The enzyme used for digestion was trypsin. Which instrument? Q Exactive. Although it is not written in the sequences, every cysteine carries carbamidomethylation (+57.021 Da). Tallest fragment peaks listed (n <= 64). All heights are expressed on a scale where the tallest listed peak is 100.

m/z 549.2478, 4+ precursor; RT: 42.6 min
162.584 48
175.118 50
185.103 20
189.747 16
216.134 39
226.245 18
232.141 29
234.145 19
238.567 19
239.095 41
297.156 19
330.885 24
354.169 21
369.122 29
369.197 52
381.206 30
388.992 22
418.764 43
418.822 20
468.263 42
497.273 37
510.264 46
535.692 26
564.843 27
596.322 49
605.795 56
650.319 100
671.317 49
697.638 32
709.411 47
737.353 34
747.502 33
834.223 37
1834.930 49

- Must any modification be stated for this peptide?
  Yes, the peptide bears phosphorylation on S3.

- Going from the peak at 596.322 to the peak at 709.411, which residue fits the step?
  Observed 113.089, residue mass 113.084, matched to leucine or isoleucine (L/I).

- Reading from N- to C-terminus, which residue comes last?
  Arginine (R).

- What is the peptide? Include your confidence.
  SKS[+79.9663]VQQDMGCHFLQVHGR (highly likely, 95%); S[+79.9663]KSVQQDMGCHFLQVHGR (less likely, 5%)
The peaks do not settle the modification site.

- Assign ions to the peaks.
  y1: 175.118
y2: 232.141
y3: 369.197
y3 2+: 185.103
y4: 468.263
y5: 596.322
y6: 709.411
y8 2+: 497.273
y10 2+: 605.795
y11 2+: 671.317
b2: 216.134

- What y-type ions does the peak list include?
  y1, y2, y3, y4, y5, y6, y8, y10 and y11.